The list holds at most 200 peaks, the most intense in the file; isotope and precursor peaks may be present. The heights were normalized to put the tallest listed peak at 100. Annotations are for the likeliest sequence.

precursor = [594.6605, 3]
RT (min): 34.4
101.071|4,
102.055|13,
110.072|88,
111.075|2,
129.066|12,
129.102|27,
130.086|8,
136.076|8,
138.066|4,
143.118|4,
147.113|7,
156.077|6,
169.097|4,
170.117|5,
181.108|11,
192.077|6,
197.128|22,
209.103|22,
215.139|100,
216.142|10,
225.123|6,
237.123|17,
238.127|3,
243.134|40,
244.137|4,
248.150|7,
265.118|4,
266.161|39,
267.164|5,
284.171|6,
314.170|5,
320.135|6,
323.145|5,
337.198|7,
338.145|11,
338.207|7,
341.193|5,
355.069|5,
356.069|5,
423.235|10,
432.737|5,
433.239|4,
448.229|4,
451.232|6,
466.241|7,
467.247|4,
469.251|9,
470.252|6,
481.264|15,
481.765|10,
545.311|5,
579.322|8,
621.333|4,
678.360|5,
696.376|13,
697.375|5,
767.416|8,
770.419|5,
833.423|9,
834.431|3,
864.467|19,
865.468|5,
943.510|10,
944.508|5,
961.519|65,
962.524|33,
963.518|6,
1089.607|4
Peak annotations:
m/z 147.113: y1 +K
m/z 284.171: y2 +H
m/z 341.193: y3 +G
m/z 469.251: y5 +GA
m/z 696.376: y8 +GGL
m/z 767.416: y9 +A
m/z 864.467: y10 +P
m/z 432.737: y10^2
m/z 961.519: y11 +P
m/z 481.264: y11^2
m/z 1089.607: y12 +K
m/z 545.311: y12^2
m/z 770.419: y16^2
m/z 243.134: b2 +EI
m/z 129.102: y1-H2O
m/z 130.086: y1-NH3
m/z 266.161: y2-H2O
m/z 225.123: b2-H2O
m/z 338.207: b3-H2O
m/z 102.055: a1
m/z 215.139: a2
m/z 101.071: int AG-CO
m/z 129.066: int AG
m/z 169.097: int PA
m/z 181.108: int AH-CO
m/z 209.103: int AH
m/z 314.170: int LEA
m/z 320.135: int EAH-H2O
m/z 323.145: int GAGH
m/z 337.198: int AHK
m/z 338.145: int EAH
m/z 451.232: int LEAH
m/z 466.241: int EAHK
m/z 110.072: Imm-H
m/z 111.075: Imm-H 13C
m/z 216.142: a2 13C
m/z 244.137: b2 13C
m/z 267.164: y2-H2O 13C
m/z 433.239: y10^2 13C
m/z 467.247: int EAHK 13C
m/z 470.252: y5 13C
m/z 481.765: y11^2 13C
m/z 697.375: y8 13C
m/z 865.468: y10 13C
m/z 962.524: y11 13C
m/z 963.518: y11 13C2
Candidate peptides:
1) EILEAHKPPAGGLGAGHK 99%
Modified residues: none; Chemical formula: C79H128N24O23; Error: +0.7 ppm; Bond coverage: 10 of 17; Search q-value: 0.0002; Precursor neutral mass: 1780.960 Da; Residues whose order the peaks leave open: E1-I2, L3-H6, G11-L13, G14-A15

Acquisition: Source organism: Synechococcus elongatus PCC 7942 = FACHB-805. Sample details: strain: PCC 7942; material: isolated thylakoid membranes; genotype: wild type; medium: BG11; treatment: growth light (40 µmol photons m-2 s-1); time: 14 days. Cleaved with trypsin. Instrument for these spectra: Q Exactive.